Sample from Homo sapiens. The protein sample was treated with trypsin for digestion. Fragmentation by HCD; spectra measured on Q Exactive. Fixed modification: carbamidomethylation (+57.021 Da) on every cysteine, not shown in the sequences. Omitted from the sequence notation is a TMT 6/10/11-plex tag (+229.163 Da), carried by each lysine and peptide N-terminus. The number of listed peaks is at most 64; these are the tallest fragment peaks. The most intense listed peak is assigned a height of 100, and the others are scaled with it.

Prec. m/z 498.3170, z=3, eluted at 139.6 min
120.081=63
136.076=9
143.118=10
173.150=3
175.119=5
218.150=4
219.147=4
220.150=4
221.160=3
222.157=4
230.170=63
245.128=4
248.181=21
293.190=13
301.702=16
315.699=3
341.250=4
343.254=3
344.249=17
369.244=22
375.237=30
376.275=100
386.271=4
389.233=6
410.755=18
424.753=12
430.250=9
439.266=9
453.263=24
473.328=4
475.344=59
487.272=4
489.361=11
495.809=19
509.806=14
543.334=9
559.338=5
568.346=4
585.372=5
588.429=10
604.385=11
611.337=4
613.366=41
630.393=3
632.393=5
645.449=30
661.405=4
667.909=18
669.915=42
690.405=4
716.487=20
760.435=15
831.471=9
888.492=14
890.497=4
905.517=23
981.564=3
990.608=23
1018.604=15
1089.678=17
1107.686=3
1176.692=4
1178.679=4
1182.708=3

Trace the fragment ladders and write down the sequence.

The neutral mass is 1491.929 Da for the 3+ precursor at m/z 498.3170.

y series read C-terminus first; origin at water plus a proton (19.018):
y1 376.275: +357.257 = K(+229.16)
y2 475.344: +99.069 = V
y3 588.429: +113.085 = L/I
y4 645.449: +57.020 = G
y5 716.487: +71.038 = A
y ion 1107.686: +391.199 = residues not identified by this step
Whole peptide (MH+) minus the last y ion: 385.25 = R with the terminal +229.16

b series read N-terminus first; origin at a proton (1.007):
b1 386.271: +385.264 = R with the terminal +229.16
b3 630.393: +244.122 = a gap (could be F + P, or L/I + M, in either order)
b ion 905.517: +275.124 = a gap (could be F + Q, in either order)
b ion 1018.604: +113.087 = L/I
Whole peptide (MH+, less water) minus the last b ion: 456.32 = a gap (could be K(+229.16) + V, in either order)

Between the cleavages of b 630.393 and y 716.487, by the precursor mass: 147.06 = F

Putting the steps together: R[244.122 Da]FAGLVK. This is not a full sequence. Leu and Ile weigh the same, so both are written L.

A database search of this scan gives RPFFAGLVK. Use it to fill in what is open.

Gap 244.122 -> PF (244.121)
Whole peptide: calculated 1491.933 Da, measured 1491.929.

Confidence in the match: very strong, 99%
Identified fragments:
- F immonium, 120.081
- tag ion, 230.170
- int PF, 245.128
- b3++, 315.699
- y1, 376.275
- b1, 386.271
- b4++, 389.233
- b5++, 424.753
- b6++, 453.263
- y2, 475.344
- b7++, 509.806
- b8++, 559.338
- y3, 588.429
- b3-NH3, 613.366
- b3, 630.393
- y4, 645.449
- y5, 716.487
- b4-NH3, 760.435
- b5-NH3, 831.471
- b6-NH3, 888.492
- b6, 905.517
- a7, 990.608
- b7, 1018.604
- y8, 1107.686